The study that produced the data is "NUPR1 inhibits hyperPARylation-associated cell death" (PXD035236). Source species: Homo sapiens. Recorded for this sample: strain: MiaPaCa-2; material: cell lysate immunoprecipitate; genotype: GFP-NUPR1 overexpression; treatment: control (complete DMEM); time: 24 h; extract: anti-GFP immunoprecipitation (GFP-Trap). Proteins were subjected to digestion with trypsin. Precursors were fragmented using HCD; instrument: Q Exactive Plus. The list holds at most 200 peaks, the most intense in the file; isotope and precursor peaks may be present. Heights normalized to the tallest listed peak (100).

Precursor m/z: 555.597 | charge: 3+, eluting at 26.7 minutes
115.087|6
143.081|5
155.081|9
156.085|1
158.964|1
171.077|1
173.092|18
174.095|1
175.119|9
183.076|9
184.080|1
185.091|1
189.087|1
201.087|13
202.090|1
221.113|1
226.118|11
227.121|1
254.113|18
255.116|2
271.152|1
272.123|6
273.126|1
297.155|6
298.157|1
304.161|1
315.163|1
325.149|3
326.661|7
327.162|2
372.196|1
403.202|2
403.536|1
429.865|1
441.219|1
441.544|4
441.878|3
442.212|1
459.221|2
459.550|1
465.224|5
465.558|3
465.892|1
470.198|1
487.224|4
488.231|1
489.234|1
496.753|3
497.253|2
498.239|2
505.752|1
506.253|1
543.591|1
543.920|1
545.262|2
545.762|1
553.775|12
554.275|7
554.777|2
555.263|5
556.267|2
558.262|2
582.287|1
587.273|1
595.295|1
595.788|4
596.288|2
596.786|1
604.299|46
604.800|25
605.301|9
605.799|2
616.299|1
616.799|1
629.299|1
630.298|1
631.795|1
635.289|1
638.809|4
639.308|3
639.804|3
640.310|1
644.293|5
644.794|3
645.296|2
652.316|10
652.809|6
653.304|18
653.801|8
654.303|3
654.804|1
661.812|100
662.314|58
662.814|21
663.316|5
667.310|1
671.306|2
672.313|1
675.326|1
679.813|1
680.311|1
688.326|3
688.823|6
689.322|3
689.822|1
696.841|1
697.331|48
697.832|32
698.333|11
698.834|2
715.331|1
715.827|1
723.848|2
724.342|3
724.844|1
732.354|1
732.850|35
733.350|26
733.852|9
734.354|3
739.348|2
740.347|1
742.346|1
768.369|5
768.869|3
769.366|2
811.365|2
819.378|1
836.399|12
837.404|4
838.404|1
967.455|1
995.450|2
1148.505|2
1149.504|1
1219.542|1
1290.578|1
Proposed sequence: EAAAN(+0.98)TNRPSPGGHER (0.99)
Mods: deamidation on N5
Molecular formula: C66H105N25O26
Explained intensity: 88%
Bonds covered: 14 of 15
Taxon: Homo sapiens
Measured neutral mass: 1663.769 Da
Marked peaks:
- internal AA-CO, 115.087
- internal AA, 143.081
- internal PG, 155.081
- internal PG M+1, 156.085
- a2, 173.092
- a2 M+1, 174.095
- y1, 175.119
- b2-H2O, 183.076
- b2-H2O M+1, 184.080
- internal PS, 185.091
- b2, 201.087
- b2 M+1, 202.090
- y3++, 221.113
- b3-H2O, 254.113
- b3-H2O M+1, 255.116
- internal NR, 271.152
- b3, 272.123
- b3 M+1, 273.126
- y2, 304.161
- b4-H2O, 325.149
- y6++, 326.661
- y6++ M+1, 327.162
- internal TNR, 372.196
- y3, 441.219
- y13+++, 465.224
- y13+++ M+1, 465.558
- y13+++ M+2, 465.892
- internal N(+0.98)TNR, 487.224
- internal N(+0.98)TNR M+1, 488.231
- y9++, 496.753
- y9++ M+1, 497.253
- y4, 498.239
- y10-NH3++, 545.262
- y10-NH3++ M+1, 545.762
- y10++, 553.775
- y10++ M+1, 554.275
- y10++ M+2, 554.777
- y11-H2O++, 595.295
- y11-NH3++, 595.788
- y11-NH3++ M+1, 596.288
- y11-NH3++ M+2, 596.786
- y11++, 604.299
- y11++ M+1, 604.800
- y11++ M+2, 605.301
- y11++ M+3, 605.799
- y6-NH3, 635.289
- y6, 652.316
- y12-H2O++, 652.809
- y12-NH3++, 653.304
- y12-NH3++ M+1, 653.801
- y12-NH3++ M+2, 654.303
- y12-NH3++ M+3, 654.804
- y12++, 661.812
- y12++ M+1, 662.314
- y12++ M+2, 662.814
- y12++ M+3, 663.316
- y13-H2O++, 688.326
- y13-NH3++, 688.823
- y13-NH3++ M+1, 689.322
- y13-NH3++ M+2, 689.822
- y13++, 697.331
- y13++ M+1, 697.832
- y13++ M+2, 698.333
- y13++ M+3, 698.834
- y14-H2O++, 723.848
- y14-NH3++, 724.342
- y14-NH3++ M+1, 724.844
- y14++, 732.850
- y14++ M+1, 733.350
- y14++ M+2, 733.852
- y14++ M+3, 734.354
- y7, 739.348
- y7 M+1, 740.347
- y15++, 768.369
- y15++ M+1, 768.869
- y15++ M+2, 769.366
- b8-H2O, 811.365
- y8-NH3, 819.378
- y8, 836.399
- y8 M+1, 837.404
- y8 M+2, 838.404
- b10-H2O, 995.450